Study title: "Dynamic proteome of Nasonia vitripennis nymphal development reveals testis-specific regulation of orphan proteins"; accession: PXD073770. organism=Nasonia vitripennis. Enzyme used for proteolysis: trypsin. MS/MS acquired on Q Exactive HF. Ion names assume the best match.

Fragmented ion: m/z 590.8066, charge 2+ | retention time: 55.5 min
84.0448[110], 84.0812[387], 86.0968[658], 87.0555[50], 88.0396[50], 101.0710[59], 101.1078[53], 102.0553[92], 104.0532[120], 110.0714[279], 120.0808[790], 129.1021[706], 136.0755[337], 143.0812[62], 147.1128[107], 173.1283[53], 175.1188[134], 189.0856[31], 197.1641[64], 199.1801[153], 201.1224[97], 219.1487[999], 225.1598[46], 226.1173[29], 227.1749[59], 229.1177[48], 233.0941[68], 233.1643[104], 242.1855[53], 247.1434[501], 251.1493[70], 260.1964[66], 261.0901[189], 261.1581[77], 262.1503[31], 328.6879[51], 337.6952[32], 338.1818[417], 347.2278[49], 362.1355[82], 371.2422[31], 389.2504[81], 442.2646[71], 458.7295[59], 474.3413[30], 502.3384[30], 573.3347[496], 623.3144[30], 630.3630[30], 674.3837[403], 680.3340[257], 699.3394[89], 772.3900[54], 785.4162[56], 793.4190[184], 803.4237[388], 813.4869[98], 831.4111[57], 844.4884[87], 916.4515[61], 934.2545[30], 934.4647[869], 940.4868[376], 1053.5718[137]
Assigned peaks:
- y1, 175.12
- y2, 262.15
- y5, 573.33
- y6, 674.38
- y6++, 337.70
- y7, 803.42
- y8, 934.46
- b2, 247.14
- y6-H2O++, 328.69
- y7-H2O, 785.42
- y8-H2O, 916.45
- y8-H2O++, 458.73
- a2, 219.15
- int(IS-CO), 173.13
- int(IS), 201.12
- int(ME-CO), 233.09
- int(ME), 261.09
- int(MET), 362.14
- immonium E-H2O, 84.04
- immonium L/I, 86.10
- immonium E, 102.06
- immonium M, 104.05
- immonium F, 120.08
Top hit: FVMETPTISR
Confidence in the match: 99%
Mods: none
Formula: C52H85N13O16S
Theoretical neutral mass: 1179.5958 Da
Precursor error: +2.4 ppm
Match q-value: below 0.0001
Observed mass: 1179.599 Da